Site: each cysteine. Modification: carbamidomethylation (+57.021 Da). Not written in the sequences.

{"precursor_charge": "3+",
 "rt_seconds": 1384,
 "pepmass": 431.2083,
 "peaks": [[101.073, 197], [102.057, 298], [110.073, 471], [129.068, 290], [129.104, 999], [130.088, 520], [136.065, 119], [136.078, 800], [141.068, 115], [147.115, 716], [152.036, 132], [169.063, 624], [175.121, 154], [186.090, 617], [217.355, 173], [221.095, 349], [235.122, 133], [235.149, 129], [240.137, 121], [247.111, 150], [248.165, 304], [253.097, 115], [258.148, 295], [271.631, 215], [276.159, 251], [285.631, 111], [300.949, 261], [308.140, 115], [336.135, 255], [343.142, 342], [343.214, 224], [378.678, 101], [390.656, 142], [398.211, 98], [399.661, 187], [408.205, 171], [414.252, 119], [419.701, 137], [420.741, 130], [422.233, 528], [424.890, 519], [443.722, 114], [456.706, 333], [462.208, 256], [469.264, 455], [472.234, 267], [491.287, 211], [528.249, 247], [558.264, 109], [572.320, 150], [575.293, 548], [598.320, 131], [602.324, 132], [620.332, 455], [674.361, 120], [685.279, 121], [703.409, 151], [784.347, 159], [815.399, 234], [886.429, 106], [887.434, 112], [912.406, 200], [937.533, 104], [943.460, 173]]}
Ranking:
* GQYGASTVHDEK, 99%
Calculated monoisotopic mass: 1290.5840 Da; Precursor mass error: +14.7 ppm; Explained intensity: 42%; Backbone bonds with an ion: 7 of 11; Protein: Glucose-6-phosphate 1-dehydrogenase (zwf, A0AAW8R9P3); Observed mass: 1290.603 Da; Residues the ladder does not order: G1-Q2, S6-V8, H9-D10
Fragment annotation:
mz,ion
129.104,y1-H2O
136.078,immonium Y
147.115,y1
169.063,b2-NH3
186.090,b2
130.088,y1-NH3
110.073,immonium H
102.057,immonium E
258.148,y2-H2O
472.234,y9²⁺
276.159,y2
528.249,y4
815.399,y7
101.073,immonium Q
943.460,y9
408.205,y7²⁺
443.722,y8²⁺
Likely also present: KM[+15.9949]DALVESEKK, 3+, precursor 431.90. Ions: b4 462.208, y4 491.287, b5 575.293, y5 620.332, b6 674.361

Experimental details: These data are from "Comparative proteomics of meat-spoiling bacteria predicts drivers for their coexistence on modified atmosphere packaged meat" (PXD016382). Sample details: material: bacterial cells; medium: meat simulation medium; time: exponential growth phase. Proteins were subjected to digestion with trypsin. How were the spectra acquired? On Q Exactive HF-X, using HCD.